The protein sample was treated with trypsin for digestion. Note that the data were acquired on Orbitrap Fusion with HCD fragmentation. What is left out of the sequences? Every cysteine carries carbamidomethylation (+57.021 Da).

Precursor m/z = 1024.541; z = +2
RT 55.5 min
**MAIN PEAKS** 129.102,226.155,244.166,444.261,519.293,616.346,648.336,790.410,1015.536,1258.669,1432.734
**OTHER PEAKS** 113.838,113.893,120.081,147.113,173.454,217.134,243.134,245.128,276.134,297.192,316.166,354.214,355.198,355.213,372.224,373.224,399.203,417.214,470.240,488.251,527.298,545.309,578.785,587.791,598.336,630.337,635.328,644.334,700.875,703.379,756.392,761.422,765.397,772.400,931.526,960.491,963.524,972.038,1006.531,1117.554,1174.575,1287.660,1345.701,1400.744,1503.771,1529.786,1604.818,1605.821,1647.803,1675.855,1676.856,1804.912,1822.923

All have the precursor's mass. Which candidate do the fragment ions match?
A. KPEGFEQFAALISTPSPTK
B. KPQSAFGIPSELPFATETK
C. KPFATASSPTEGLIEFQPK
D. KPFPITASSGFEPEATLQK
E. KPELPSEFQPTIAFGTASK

C.

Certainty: confident
Marked peaks: y2 at 244.166; precursor-18^2 at 1015.536; y11 at 1258.669; b2 at 226.155; b8 at 790.410; y4 at 519.293; y1-18 at 129.102; y5 at 648.336; b4 at 444.261; y13 at 1432.734; b6 at 616.346; y3-17 at 355.198; b13 at 1287.660; b7 at 703.379; y12 at 1345.701; b17 at 1804.912; int PFA at 316.166; b3-18 at 355.213; b5 at 545.309; y3-18 at 354.214; b16 at 1676.856; y14 at 1503.771; y8 at 931.526; b3 at 373.224; y3 at 372.224; y18^2 at 960.491; b13^2 at 644.334; b15 at 1529.786; b14 at 1400.744; b12 at 1174.575; b8-18 at 772.400; y15+i at 1605.821; y1 at 147.113; y15 at 1604.818; int PF at 245.128; y16 at 1675.855; y6 at 761.422; immonium F at 120.081; b11 at 1117.554; int PFAT at 417.214; b12^2 at 587.791; b15^2 at 765.397; b6-18 at 598.336; b13-18^2 at 635.328; int FQ at 276.134; b14^2 at 700.875; int PF-28 at 217.134; int PFATA at 488.251; int IE at 243.134; y17 at 1822.923; b12-18^2 at 578.785; b15-18^2 at 756.392; b5-18 at 527.298